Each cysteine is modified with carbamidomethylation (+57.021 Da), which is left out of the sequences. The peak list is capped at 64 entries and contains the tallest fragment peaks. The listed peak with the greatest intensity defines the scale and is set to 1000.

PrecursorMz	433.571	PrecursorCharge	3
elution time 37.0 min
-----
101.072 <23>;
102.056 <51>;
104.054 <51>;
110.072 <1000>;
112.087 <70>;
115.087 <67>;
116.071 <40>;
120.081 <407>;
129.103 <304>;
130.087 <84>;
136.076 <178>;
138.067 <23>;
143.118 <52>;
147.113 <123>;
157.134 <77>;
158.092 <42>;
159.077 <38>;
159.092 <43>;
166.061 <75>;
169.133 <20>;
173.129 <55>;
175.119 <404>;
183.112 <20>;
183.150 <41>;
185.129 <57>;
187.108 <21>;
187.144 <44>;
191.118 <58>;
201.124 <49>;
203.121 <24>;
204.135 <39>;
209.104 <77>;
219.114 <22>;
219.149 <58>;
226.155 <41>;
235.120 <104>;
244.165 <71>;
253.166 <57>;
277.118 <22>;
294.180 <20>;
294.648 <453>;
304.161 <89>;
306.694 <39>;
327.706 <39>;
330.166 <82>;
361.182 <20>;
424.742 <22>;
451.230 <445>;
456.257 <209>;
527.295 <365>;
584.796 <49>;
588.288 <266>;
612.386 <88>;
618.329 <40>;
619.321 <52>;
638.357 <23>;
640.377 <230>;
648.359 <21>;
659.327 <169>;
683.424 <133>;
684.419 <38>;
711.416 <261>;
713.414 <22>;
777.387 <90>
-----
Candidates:
- LRADALAHFER	99%
Monoisotopic mass: 1297.6891 Da
Organism: Myxococcus xanthus
Residues the ladder does not order: L1-D4
Peak identities: y1 at 175.119; y2 at 304.161; y3 at 451.230; y4 at 588.288; y4++ at 294.648; y5 at 659.327; y5++ at 330.166; b4 at 456.257; b5 at 527.295; b6 at 640.377; b7 at 711.416; b8++ at 424.742; y1-NH3 at 158.092; y10-NH3++ at 584.796; b2-NH3 at 253.166; a6 at 612.386; a7 at 683.424; int. AL-CO at 157.134; int. AL at 185.129; int. AH at 209.104; int. FE at 277.118; imm. E at 102.056; imm. H at 110.072; imm. R-NH3 at 112.087; imm. F at 120.081

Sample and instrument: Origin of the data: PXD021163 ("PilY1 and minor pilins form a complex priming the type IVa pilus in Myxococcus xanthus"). Sample origin: Myxococcus xanthus DK 1622. Conditions of this sample: strain: DK1622 derivative. The proteins underwent trypsin digestion. Spectra from Q Exactive.